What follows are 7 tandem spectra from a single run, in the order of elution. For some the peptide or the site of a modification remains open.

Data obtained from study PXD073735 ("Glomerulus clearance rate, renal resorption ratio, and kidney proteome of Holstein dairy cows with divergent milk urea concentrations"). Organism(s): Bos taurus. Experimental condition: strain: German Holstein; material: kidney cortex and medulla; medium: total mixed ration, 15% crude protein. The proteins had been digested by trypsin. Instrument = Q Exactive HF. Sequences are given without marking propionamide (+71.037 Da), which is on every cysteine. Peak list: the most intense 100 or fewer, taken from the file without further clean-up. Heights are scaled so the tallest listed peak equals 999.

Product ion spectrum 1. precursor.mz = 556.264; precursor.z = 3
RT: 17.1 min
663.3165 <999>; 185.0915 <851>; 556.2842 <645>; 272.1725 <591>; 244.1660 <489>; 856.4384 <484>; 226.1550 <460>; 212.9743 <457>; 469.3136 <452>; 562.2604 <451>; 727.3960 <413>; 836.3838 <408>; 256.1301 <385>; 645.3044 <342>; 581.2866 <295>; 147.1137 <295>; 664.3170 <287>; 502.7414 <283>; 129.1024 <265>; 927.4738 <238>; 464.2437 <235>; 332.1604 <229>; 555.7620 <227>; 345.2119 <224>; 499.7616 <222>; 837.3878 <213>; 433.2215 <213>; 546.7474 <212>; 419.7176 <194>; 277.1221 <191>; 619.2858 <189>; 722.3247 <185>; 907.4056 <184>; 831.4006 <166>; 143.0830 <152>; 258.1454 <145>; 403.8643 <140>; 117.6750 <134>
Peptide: RLM(diox)ETPANEM(ox)TPTK
Est. probability: 0.85
Cleavages seen: 8 of 13
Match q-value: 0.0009
Assigned peaks: 129.1024 y1-H2O | 147.1137 y1 | 332.1604 b5^2+ | 345.2119 y3 | 433.2215 b3 | 502.7414 y9^2+ | 562.2604 b4 | 645.3044 b5-H2O | 663.3165 b5 | 664.3170 b5 isotope | 722.3247 y6 | 831.4006 b7 | 836.3838 y7 | 837.3878 y7 isotope | 907.4056 y8

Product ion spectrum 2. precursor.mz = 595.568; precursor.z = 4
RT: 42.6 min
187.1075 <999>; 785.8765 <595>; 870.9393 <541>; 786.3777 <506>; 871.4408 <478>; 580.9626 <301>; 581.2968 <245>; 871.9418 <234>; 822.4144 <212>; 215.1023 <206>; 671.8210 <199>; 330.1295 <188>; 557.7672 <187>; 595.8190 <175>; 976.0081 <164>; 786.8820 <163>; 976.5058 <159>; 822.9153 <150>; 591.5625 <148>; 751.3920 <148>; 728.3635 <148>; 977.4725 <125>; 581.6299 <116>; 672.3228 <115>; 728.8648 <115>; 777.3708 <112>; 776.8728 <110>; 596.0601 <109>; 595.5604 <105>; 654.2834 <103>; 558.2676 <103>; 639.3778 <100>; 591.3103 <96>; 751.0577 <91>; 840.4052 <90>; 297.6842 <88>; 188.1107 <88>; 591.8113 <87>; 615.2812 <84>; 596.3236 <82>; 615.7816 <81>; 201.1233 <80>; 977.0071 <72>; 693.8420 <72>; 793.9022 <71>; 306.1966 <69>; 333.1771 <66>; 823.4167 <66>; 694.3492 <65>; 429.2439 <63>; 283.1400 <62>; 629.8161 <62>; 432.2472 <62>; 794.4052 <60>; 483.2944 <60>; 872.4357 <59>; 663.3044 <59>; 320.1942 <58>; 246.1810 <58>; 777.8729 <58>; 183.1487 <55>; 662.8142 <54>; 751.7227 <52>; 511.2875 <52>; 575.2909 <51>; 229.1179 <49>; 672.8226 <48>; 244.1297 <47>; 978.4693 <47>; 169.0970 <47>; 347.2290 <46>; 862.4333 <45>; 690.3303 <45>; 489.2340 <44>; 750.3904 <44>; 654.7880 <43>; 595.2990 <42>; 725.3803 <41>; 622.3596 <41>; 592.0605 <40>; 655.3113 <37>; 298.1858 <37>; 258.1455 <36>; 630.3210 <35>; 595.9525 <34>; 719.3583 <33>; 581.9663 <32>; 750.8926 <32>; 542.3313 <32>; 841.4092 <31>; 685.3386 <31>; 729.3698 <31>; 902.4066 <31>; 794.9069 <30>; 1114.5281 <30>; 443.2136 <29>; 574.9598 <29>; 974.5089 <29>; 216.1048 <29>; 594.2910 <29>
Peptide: KN(deam)GKPLPGSLQSLRPDEEVGEK
Est. probability: 0.95
Cleavages seen: 13 of 21
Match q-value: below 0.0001
Assigned peaks: 244.1297 b2 | 258.1455 y2-H2O | 283.1400 b3-H2O | 320.1942 b6^2+ | 333.1771 y3 | 429.2439 b4 | 432.2472 y4 | 580.9626 y16^3+ | 581.2968 y16^3+ isotope | 581.6299 y16^3+ 2nd isotope | 581.9663 y16^3+ 3rd isotope | 591.3103 prec-NH3^4+ | 591.5625 prec-NH3^4+ isotope | 591.8113 prec-NH3^4+ 2nd isotope | 592.0605 prec-NH3^4+ 3rd isotope | 622.3596 b6-NH3 | 629.8161 y11^2+ | 630.3210 y11^2+ isotope | 639.3778 b6 | 685.3386 y12-NH3^2+ | 690.3303 y6 | 693.8420 y12^2+ | 694.3492 y12^2+ isotope | 750.3904 y13^2+ | 750.8926 y13^2+ isotope | 751.0577 y21^3+ | 751.3920 y21^3+ isotope | 751.7227 y21^3+ 2nd isotope | 793.9022 y14^2+ | 794.4052 y14^2+ isotope | 794.9069 y14^2+ 2nd isotope | 822.4144 y15^2+ | 822.9153 y15^2+ isotope | 823.4167 y15^2+ 2nd isotope | 862.4333 y16-NH3^2+ | 870.9393 y16^2+ | 871.4408 y16^2+ isotope | 871.9418 y16^2+ 2nd isotope | 872.4357 y16^2+ 3rd isotope | 902.4066 y8 | 974.5089 b18^2+ | 976.0081 y18^2+ | 976.5058 y18^2+ isotope | 977.0071 y18^2+ 2nd isotope

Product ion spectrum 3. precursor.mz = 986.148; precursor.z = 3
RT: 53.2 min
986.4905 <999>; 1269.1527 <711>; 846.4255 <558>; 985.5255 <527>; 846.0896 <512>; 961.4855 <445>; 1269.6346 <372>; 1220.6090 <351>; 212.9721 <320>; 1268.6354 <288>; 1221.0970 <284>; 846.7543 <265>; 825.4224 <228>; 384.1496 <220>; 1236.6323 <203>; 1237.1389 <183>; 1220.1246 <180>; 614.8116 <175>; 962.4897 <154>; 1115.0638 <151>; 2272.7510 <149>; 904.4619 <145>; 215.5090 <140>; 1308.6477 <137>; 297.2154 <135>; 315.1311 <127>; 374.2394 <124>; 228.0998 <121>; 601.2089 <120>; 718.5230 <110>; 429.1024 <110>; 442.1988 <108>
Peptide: TGSSSPPGGPPKPGSQLDSM(ox)LGSLQSDLNK picked at isotope +1
Est. probability: 0.30
Runners-up: TGSSSPPGGPPKPGSQ(deam)LDSM(ox)LGSLQSDLNK (0.25)
The 1 Da shift has two readings: isotope or deamidation.
Assigned peaks (best match): 228.0998 b3-H2O | 315.1311 b4-H2O | 374.2394 y3 | 904.4619 y8 | 961.4855 y9 | 962.4897 y9 isotope | 1220.1246 y24^2+ | 1236.6323 y25-CH4SO^2+ | 1237.1389 y25-CH4SO^2+ isotope | 1268.6354 y25^2+ | 1308.6477 y12

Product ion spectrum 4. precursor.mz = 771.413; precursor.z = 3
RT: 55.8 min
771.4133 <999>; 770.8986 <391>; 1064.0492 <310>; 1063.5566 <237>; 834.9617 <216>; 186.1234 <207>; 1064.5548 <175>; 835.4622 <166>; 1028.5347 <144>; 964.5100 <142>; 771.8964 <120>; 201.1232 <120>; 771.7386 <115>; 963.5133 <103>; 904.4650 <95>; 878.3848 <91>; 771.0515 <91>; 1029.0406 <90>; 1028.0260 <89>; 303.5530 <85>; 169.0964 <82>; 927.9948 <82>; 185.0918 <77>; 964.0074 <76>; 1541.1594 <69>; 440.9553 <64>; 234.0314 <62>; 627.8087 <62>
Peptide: GKAEAADLRPGDIIVSINGESAK picked at isotope +1
Est. probability: 0.90
Cleavages seen: 6 of 22
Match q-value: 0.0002
Assigned peaks: 169.0964 b2-NH3 | 185.0918 b4-NH3^2+ | 186.1234 b2 | 201.1232 y2-NH3 | 834.9617 y16^2+ | 835.4622 y16^2+ isotope | 904.4650 y9 | 927.9948 y18^2+ | 963.5133 y19^2+ | 964.0074 y19^2+ isotope | 964.5100 y19^2+ 2nd isotope | 1028.0260 y20^2+ | 1028.5347 y20^2+ isotope | 1029.0406 y20^2+ 2nd isotope | 1063.5566 y21^2+ | 1064.0492 y21^2+ isotope | 1064.5548 y21^2+ 2nd isotope

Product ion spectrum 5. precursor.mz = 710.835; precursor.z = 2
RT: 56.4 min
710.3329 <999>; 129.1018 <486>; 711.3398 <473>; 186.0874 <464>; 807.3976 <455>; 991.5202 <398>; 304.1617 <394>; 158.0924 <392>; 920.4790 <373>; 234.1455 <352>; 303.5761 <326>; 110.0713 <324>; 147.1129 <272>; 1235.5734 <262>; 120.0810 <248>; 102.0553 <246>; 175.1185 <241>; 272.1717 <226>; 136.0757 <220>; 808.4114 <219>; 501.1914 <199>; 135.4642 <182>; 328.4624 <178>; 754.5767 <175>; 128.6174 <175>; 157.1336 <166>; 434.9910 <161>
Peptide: NADEAIQFIN(deam)ER
Est. probability: 0.95
Cleavages seen: 6 of 11
Assigned peaks: 102.0553 imm(E) | 120.0810 imm(F) | 158.0924 a2 | 175.1185 y1 | 186.0874 b2 | 304.1617 y2 | 501.1914 b5 | 807.3976 y6 | 920.4790 y7 | 991.5202 y8 | 1235.5734 y10

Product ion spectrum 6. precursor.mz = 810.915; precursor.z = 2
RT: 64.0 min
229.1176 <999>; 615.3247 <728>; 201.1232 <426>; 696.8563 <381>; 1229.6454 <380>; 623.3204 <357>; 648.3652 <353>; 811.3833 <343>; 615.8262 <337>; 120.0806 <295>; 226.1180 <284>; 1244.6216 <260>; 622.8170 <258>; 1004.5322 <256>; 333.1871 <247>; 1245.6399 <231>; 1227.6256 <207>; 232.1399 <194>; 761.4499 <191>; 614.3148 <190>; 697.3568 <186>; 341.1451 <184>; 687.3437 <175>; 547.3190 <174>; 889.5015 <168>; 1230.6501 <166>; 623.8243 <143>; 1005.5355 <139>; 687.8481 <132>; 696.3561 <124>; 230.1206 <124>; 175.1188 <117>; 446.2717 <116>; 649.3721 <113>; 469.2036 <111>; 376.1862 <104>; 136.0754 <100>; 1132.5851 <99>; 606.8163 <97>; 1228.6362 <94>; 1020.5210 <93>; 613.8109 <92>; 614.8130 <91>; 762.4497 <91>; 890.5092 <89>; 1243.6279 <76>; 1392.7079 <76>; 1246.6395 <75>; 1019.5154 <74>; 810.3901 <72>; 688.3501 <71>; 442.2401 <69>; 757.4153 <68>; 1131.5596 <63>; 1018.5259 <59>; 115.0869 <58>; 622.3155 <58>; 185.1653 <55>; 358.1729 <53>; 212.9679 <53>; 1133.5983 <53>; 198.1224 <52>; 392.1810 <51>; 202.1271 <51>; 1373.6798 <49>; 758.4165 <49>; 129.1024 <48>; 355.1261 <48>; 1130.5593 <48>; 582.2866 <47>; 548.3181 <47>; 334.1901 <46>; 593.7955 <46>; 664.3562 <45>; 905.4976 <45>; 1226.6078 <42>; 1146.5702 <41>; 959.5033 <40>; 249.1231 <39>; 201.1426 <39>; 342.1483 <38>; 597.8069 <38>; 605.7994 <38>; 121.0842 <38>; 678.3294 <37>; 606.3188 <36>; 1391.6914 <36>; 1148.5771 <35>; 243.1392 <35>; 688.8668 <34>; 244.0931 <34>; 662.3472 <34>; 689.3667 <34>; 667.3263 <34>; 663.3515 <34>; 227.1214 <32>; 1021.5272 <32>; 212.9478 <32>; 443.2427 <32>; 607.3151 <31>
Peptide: VEFP(ox)QDQLTTLTGR
Est. probability: 0.70
Assigned peaks: 120.0806 imm(F) | 121.0842 imm(F) isotope | 175.1188 y1 | 201.1232 a2 | 202.1271 a2 isotope | 229.1176 b2 | 230.1206 b2 isotope | 232.1399 y2 | 244.0931 internal QD | 333.1871 y3 | 334.1901 y3 isotope | 358.1729 b3-H2O | 376.1862 b3 | 446.2717 y4 | 547.3190 y5 | 548.3181 y5 isotope | 614.3148 y11-H2O^2+ | 614.8130 y11-H2O^2+ isotope | 623.3204 y11^2+ | 623.8243 y11^2+ isotope | 648.3652 y6 | 649.3721 y6 isotope | 696.8563 y12^2+ | 697.3568 y12^2+ isotope | 761.4499 y7 | 762.4497 y7 isotope | 889.5015 y8 | 890.5092 y8 isotope | 1004.5322 y9 | 1005.5355 y9 isotope | 1132.5851 y10 | 1133.5983 y10 isotope | 1227.6256 y11-H2O | 1228.6362 y11-H2O isotope | 1245.6399 y11 | 1246.6395 y11 isotope | 1392.7079 y12

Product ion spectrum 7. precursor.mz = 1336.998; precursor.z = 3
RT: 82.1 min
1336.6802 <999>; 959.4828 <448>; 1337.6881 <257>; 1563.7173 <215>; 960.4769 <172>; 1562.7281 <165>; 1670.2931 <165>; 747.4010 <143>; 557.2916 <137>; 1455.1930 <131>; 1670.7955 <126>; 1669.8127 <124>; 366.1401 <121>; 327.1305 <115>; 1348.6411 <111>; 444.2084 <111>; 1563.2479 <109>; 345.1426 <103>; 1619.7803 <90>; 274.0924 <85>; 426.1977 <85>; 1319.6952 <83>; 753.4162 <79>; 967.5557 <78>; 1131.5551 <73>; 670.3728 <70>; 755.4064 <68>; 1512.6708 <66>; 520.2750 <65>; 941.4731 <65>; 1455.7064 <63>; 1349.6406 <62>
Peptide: ESQVLLTLTNPVENLTHVTLLECEEGDPDNINSTAK picked at isotope +1
Est. probability: 0.85
Cleavages seen: 9 of 35
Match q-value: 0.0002
Assigned peaks: 327.1305 b3-H2O | 345.1426 b3 | 426.1977 b4-H2O | 444.2084 b4 | 520.2750 y5 | 557.2916 b5 | 670.3728 b6 | 747.4010 y7 | 753.4162 b7-H2O | 941.4731 y9-H2O | 959.4828 y9 | 967.5557 b9-H2O | 1348.6411 y24-NH3^2+ | 1455.1930 y26^2+ | 1455.7064 y26^2+ isotope | 1562.7281 y28^2+ | 1669.8127 y30^2+